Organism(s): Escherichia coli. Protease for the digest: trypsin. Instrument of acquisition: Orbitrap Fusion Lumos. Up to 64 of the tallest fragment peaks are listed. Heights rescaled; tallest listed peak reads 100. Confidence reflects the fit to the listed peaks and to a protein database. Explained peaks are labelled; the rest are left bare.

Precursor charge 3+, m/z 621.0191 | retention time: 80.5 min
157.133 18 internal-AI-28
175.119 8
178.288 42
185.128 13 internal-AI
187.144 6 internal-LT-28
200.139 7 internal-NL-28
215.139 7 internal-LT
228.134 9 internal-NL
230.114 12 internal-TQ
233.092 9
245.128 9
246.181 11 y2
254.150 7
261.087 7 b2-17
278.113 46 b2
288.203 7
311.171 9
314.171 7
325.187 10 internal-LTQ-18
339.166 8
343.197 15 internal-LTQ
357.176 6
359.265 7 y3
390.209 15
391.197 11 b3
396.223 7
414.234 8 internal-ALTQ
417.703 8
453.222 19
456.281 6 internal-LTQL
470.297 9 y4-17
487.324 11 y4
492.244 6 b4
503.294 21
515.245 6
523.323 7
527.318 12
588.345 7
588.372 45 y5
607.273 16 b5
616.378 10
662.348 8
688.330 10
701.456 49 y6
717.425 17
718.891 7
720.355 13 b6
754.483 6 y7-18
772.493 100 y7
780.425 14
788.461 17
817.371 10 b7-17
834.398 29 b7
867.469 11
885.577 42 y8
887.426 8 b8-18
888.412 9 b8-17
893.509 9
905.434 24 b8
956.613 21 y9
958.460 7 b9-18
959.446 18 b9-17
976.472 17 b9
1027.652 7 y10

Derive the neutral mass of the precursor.
The expression (m/z − 1.00728) × 3 evaluates to 1860.035 Da.

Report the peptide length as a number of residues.
Its length is 17 residues.

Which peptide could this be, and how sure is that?
YNLTDINAAIALTQLVK
ID confidence: near certain, 99%
Further peaks fit a co-eluting peptide: ASLPFISNELATLISQR, 3+, precursor 620.68. Ions: 175.119 -> y1; 390.209 -> y3; 503.294 -> y4; 616.378 -> y5; 717.425 -> y6; 788.461 -> y7